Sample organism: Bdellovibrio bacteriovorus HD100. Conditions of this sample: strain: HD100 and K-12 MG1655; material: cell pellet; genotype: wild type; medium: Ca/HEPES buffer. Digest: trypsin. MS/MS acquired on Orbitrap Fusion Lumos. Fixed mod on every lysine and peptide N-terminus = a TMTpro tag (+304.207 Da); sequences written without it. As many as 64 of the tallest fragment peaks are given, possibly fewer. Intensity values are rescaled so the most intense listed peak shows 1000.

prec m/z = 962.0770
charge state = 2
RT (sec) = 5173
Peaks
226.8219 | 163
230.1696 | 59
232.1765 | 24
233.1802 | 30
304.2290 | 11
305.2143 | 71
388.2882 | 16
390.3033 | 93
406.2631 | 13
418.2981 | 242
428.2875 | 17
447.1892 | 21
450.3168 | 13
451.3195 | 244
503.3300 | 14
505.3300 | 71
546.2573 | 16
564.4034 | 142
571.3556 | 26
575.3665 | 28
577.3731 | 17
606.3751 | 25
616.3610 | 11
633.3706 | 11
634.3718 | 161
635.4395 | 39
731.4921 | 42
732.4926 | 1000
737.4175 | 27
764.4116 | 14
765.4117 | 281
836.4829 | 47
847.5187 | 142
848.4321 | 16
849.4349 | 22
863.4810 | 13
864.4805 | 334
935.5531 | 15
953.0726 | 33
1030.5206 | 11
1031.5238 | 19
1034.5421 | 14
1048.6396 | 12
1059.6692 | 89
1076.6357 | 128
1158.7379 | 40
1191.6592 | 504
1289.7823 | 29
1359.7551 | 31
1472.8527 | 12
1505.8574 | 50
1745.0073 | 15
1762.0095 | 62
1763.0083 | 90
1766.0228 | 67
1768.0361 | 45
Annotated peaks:
ion	m/z
y4	732.4926
b8	1191.6592
b5	864.4805
b4	765.4117
y1	451.3195
b1	418.2981
b3	634.3718
y5	847.5187
y2	564.4034
b7	1076.6357
a1	390.3033
y7	1059.6692
b2	505.3300
cleaved tag	305.2143
y11	1505.8574
a5	836.4829
y8	1158.7379
y3	635.4395
precursor-H2O^2+	953.0726
b10	1359.7551
y9	1289.7823
a4	737.4175
y8-NH3^2+	571.3556
a3	606.3751
int(SEMV)	447.1892
a7	1048.6396
b3-H2O	616.3610
Peptide matches:
#1 ISEMVVLDPALK, 99%
PTMs: only the fixed ones; Molecular formula: C75[13C]14H153N15[15N]4O24S; Observed mass: 1922.139 Da